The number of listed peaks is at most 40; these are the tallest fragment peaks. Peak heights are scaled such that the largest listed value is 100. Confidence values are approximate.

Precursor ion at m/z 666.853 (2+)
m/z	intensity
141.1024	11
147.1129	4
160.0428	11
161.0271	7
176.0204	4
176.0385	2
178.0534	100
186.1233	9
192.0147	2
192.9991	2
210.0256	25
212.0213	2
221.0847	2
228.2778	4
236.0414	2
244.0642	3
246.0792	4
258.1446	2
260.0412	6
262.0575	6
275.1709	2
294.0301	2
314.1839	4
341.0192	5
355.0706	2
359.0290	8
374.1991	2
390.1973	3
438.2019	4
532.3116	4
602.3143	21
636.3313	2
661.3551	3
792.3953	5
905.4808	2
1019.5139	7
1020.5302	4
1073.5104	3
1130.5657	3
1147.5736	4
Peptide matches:
1) [Carbamidomethyl]-KQNLMEGTNIK	leaning
2) K[Carbamidomethyl]QNLMEGTNIK	doubtful
Same sequence; the site is what is uncertain.
Measured neutral mass: 1331.691 Da
Marked peaks for the leading candidate:
147.1129: y(1)
532.3116: y(5)
661.3551: y(6)
792.3953: y(7)
905.4808: y(8)
1147.5736: y(10)
186.1233: b(1)
314.1839: b(2)
1073.5104: b(9)
258.1446: y(5)-NH3++
1130.5657: y(10)-NH3

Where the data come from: The sample under study is from Temnothorax nylanderi. The digest was prepared with trypsin. Which instrument and fragmentation? Q Exactive HF and HCD.